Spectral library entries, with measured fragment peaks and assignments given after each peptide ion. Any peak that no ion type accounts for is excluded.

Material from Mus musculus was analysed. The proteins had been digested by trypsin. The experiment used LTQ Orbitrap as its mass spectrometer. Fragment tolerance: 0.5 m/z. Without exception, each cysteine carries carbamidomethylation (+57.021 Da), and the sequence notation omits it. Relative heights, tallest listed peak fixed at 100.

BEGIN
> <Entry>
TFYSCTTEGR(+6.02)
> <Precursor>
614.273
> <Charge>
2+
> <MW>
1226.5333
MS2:
221.12 / 23 a2 or y2-NH3
238.19 / 7 y2
249.09 / 17 b2
367.24 / 9 y3
412.14 / 6 b3
468.40 / 9 y4
481.34 / 10 b4-H2O or y8-H2O^2
490.27 / 33 y8^2
499.12 / 4 b4
563.99 / 3 y9^2
569.45 / 12 y5
605.23 / 38 prec-H2O^2
641.21 / 2 b5-H2O
659.32 / 2 b5
729.38 / 18 y6
760.25 / 2 b6
798.43 / 2 y7-H2O
816.50 / 36 y7
843.45 / 3 b7-H2O
861.32 / 2 b7
961.55 / 4 y8-H2O
972.27 / 5 b8-H2O
979.43 / 100 y8
990.26 / 4 b8
END
Probability: 99%

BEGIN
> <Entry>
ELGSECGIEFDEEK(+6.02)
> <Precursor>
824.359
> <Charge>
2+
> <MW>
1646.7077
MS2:
526.41 / 17 y4
658.31 / 7 b6-H2O
673.38 / 30 y5
676.46 / 5 b6
715.29 / 9 b7-H2O
802.43 / 100 y6
915.53 / 6 y7
957.50 / 11 b9-H2O
972.40 / 35 y8
1104.51 / 8 b10-H2O
1114.55 / 10 y9-H2O
1132.64 / 35 y9
1261.64 / 10 y10
1405.70 / 8 y12
END
Probability: 99%